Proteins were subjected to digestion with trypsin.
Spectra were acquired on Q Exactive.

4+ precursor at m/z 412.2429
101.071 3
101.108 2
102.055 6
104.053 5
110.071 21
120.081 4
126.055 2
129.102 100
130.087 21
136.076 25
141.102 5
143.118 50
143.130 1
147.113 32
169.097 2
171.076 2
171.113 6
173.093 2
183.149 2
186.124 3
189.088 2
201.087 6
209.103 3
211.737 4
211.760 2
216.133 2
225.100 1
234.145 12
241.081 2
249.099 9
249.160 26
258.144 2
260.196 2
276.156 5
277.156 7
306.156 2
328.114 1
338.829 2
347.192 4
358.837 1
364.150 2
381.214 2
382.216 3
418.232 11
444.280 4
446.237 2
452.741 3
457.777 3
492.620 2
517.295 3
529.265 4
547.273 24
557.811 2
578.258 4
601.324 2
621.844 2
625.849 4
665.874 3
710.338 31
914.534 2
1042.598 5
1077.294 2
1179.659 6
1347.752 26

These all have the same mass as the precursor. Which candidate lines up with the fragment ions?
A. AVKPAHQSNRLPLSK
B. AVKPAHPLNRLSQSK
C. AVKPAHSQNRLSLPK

AVKPAHQSNRLPLSK, candidate A. Matches among the b and y ions: 11 for A, 8 for B and 8 for C.

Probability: 0.99
Interpreted peaks:
imm Q: 101.07
imm K: 101.11
imm H: 110.07
y1-H2O: 129.10
y1-NH3: 130.09
b3-H2O²⁺: 141.10
a2: 143.12
y1: 147.11
b2: 171.11
y2-H2O: 216.13
y2: 234.15
int. PAH: 306.16
y4: 444.28
y8²⁺: 457.78
y13³⁺: 492.62
y11²⁺: 625.85
y12-NH3²⁺: 665.87
y8: 914.53
y9: 1042.60
y10: 1179.66
y12: 1347.75